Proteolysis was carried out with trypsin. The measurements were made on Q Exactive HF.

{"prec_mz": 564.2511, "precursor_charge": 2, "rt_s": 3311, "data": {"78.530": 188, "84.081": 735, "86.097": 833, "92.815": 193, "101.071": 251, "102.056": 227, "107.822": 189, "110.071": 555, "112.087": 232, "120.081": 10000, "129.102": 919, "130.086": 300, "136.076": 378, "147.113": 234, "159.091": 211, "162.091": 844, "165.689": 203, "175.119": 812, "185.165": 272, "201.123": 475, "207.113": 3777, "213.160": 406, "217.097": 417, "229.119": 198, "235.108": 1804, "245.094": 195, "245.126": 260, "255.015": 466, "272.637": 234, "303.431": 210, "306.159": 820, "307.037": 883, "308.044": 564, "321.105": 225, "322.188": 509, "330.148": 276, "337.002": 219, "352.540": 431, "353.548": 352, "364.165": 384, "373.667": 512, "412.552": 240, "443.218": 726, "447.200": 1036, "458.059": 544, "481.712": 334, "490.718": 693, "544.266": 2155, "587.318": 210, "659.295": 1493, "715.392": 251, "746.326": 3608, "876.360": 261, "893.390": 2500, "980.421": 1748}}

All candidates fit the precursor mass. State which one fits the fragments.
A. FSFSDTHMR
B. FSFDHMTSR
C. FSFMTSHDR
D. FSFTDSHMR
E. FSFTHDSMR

A
b and y ions matched: 14 for A, 8 for B, 8 for C, 10 for D and 9 for E.

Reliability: very high, 99%
Annotation:
110.07 → immonium H
112.09 → immonium R-NH3
120.08 → immonium F
175.12 → y1
207.11 → a2
217.10 → b2-H2O
235.11 → b2
272.64 → y4(2+)
306.16 → y2
330.15 → y5(2+)
364.17 → b3-H2O
373.67 → y6(2+)
443.22 → y3
447.20 → y7(2+)
481.71 → y8-H2O(2+)
490.72 → y8(2+)
544.27 → y4
659.30 → y5
746.33 → y6
876.36 → y7-NH3
893.39 → y7
980.42 → y8